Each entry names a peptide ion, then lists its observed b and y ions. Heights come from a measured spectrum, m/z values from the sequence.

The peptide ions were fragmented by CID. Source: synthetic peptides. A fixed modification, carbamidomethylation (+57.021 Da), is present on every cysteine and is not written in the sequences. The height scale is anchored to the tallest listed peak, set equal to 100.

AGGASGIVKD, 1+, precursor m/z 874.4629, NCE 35
257.124 ... 1% <b4>
262.140 ... 3% <y2>
344.156 ... 2% <b5>
361.208 ... 13% <y3>
401.178 ... 8% <b6>
474.292 ... 5% <y4>
514.262 ... 64% <b7>
531.314 ... 15% <y5>
613.330 ... 100% <b8>
618.346 ... 24% <y6>
689.383 ... 6% <y7>
741.425 ... 36% <b9>
746.404 ... 21% <y8>
803.426 ... 11% <y9>

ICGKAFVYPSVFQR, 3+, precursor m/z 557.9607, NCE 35
175.119 ... 1% <y1>
230.123 ... 1% <b4 2+>
274.122 ... 7% <b2>
275.161 ... 2% <y4 2+>
303.178 ... 2% <y2>
318.677 ... 2% <y5 2+>
331.143 ... 1% <b3>
339.176 ... 1% <b6 2+>
367.203 ... 92% <y6 2+>
388.710 ... 8% <b7 2+>
448.735 ... 29% <y7 2+>
450.246 ... 20% <y3>
459.238 ... 3% <b4>
470.241 ... 39% <b8 2+>
498.269 ... 3% <y8 2+>
518.768 ... 5% <b9 2+>
530.276 ... 3% <b5>
549.314 ... 16% <y4>
571.803 ... 1% <y9 2+>
607.322 ... 1% <y10 2+>
611.818 ... 6% <b11 2+>
636.346 ... 22% <y5>
671.369 ... 1% <y11 2+>
677.344 ... 3% <b6>
685.352 ... 1% <b12 2+>
699.880 ... 35% <y12 2+>
733.399 ... 100% <y6>
749.382 ... 2% <b13 2+>
776.412 ... 28% <b7>
779.895 ... 20% <y13 2+>
896.462 ... 6% <y7>
939.476 ... 46% <b8>
995.531 ... 1% <y8>
1036.528 ... 1% <b9>
1123.560 ... 1% <b10>
1142.599 ... 1% <y9>
1213.636 ... 1% <y10>

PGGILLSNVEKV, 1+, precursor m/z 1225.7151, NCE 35
375.224 ... 1% <y3>
438.271 ... 15% <b5>
474.292 ... 1% <y4>
551.355 ... 19% <b6>
588.335 ... 9% <y5>
638.387 ... 10% <b7>
675.367 ... 25% <y6>
752.430 ... 16% <b8>
788.451 ... 18% <y7>
851.499 ... 66% <b9>
901.535 ... 14% <y8>
980.541 ... 47% <b10>
1014.619 ... 2% <y9>
1071.641 ... 16% <y10>
1108.636 ... 100% <b11>
1128.662 ... 8% <y11>

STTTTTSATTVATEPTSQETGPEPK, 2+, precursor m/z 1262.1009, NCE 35
470.261 ... 2% <y4>
492.230 ... 1% <b5>
527.282 ... 4% <y5>
593.278 ... 1% <b6>
628.330 ... 5% <y6>
680.310 ... 1% <b7>
700.831 ... 1% <y13 2+>
751.347 ... 1% <b8>
757.373 ... 3% <y7>
785.883 ... 1% <y15 2+>
852.395 ... 1% <b9>
885.431 ... 2% <y8>
886.931 ... 1% <y17 2+>
953.442 ... 1% <b10>
965.966 ... 1% <y19 2+>
972.463 ... 7% <y9>
1016.490 ... 28% <y20 2+>
1052.511 ... 7% <b11>
1073.511 ... 2% <y10>
1123.548 ... 4% <b12>
1170.564 ... 100% <y11>
1218.585 ... 1% <y24 2+>
1299.606 ... 35% <y12>
1353.638 ... 6% <b14>
1400.654 ... 31% <y13>
1450.691 ... 1% <b15>
1471.691 ... 94% <y14>
1551.738 ... 1% <b16>
1570.760 ... 20% <y15>
1671.807 ... 10% <y16>
1766.829 ... 2% <b18>
1772.855 ... 11% <y17>
1843.892 ... 2% <y18>
1996.919 ... 3% <b20>

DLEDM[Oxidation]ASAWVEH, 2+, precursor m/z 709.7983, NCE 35
229.118 ... 14% <b2>
285.119 ... 13% <y2>
358.161 ... 11% <b3>
384.188 ... 63% <y3>
400.190 ... 1% <y7 2+>
473.188 ... 11% <b4>
531.221 ... 6% <y9 2+>
570.267 ... 100% <y4>
595.743 ... 55% <y10 2+>
620.223 ... 26% <b5>
641.304 ... 51% <y5>
652.285 ... 7% <y11 2+>
691.260 ... 53% <b6>
728.336 ... 73% <y6>
778.292 ... 24% <b7>
799.373 ... 48% <y7>
849.329 ... 46% <b8>
946.409 ... 28% <y8>
1035.409 ... 52% <b9>
1061.436 ... 65% <y9>
1134.477 ... 16% <b10>
1190.478 ... 38% <y10>
1263.520 ... 8% <b11>

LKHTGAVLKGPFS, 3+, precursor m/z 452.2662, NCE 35
190.126 ... 1% <b3 2+>
240.650 ... 1% <b4 2+>
242.186 ... 5% <b2>
253.118 ... 3% <y2>
268.147 ... 1% <y5 2+>
269.161 ... 2% <b5 2+>
304.679 ... 8% <b6 2+>
324.689 ... 6% <y6 2+>
350.171 ... 2% <y3>
354.214 ... 27% <b7 2+>
374.224 ... 30% <y7 2+>
379.245 ... 3% <b3>
407.193 ... 11% <y4>
410.756 ... 9% <b8 2+>
438.253 ... 4% <y9 2+>
474.803 ... 10% <b9 2+>
480.293 ... 5% <b4>
488.777 ... 2% <y10 2+>
503.314 ... 3% <b10 2+>
535.287 ... 19% <y5>
537.314 ... 2% <b5>
551.840 ... 4% <b11 2+>
557.306 ... 6% <y11 2+>
608.352 ... 11% <b6>
621.354 ... 5% <y12 2+>
625.374 ... 100% <b12 2+>
648.372 ... 37% <y6>
707.420 ... 8% <b7>
747.440 ... 8% <y7>
818.477 ... 2% <y8>
820.504 ... 6% <b8>
875.499 ... 1% <y9>
948.599 ... 1% <b9>
976.546 ... 1% <y10>
1113.605 ... 1% <y11>

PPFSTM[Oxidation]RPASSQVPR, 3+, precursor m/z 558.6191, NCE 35
175.119 ... 1% <y1>
186.124 ... 1% <y3 2+>
195.113 ... 1% <b2>
272.172 ... 2% <y2>
293.669 ... 1% <y5 2+>
337.185 ... 1% <y6 2+>
342.181 ... 2% <b3>
371.240 ... 1% <y3>
417.202 ... 9% <b7 2+>
421.230 ... 2% <y8 2+>
429.213 ... 2% <b4>
465.729 ... 2% <b8 2+>
499.281 ... 6% <y9 2+>
499.299 ... 6% <y4>
501.247 ... 2% <b9 2+>
530.261 ... 3% <b5>
544.763 ... 4% <b10 2+>
572.798 ... 3% <y10 2+>
586.331 ... 3% <y5>
588.279 ... 1% <b11 2+>
623.322 ... 9% <y11 2+>
652.309 ... 3% <b12 2+>
666.838 ... 39% <y12 2+>
673.363 ... 2% <y6>
677.296 ... 1% <b6>
701.843 ... 9% <b13 2+>
740.372 ... 50% <y13 2+>
744.400 ... 2% <y7>
750.369 ... 1% <b14 2+>
788.899 ... 100% <y14 2+>
833.397 ... 1% <b7>
841.453 ... 8% <y8>
930.450 ... 1% <b8>
1001.487 ... 1% <b9>
1303.610 ... 1% <b12>
1402.678 ... 1% <b13>

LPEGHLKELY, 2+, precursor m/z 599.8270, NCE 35
182.081 ... 3% <y1>
211.144 ... 2% <b2>
295.165 ... 6% <y2>
324.179 ... 1% <b6 2+>
340.187 ... 3% <b3>
388.227 ... 3% <b7 2+>
397.208 ... 1% <b4>
401.727 ... 1% <y6 2+>
424.208 ... 1% <y3>
430.237 ... 1% <y7 2+>
452.748 ... 29% <b8 2+>
494.759 ... 7% <y8 2+>
509.290 ... 100% <b9 2+>
534.267 ... 14% <b5>
543.285 ... 53% <y9 2+>
552.303 ... 8% <y4>
647.351 ... 11% <b6>
665.387 ... 7% <y5>
775.446 ... 8% <b7>
802.446 ... 3% <y6>
859.467 ... 7% <y7>
904.489 ... 10% <b8>
988.510 ... 5% <y8>
1017.573 ... 10% <b9>
1085.563 ... 2% <y9>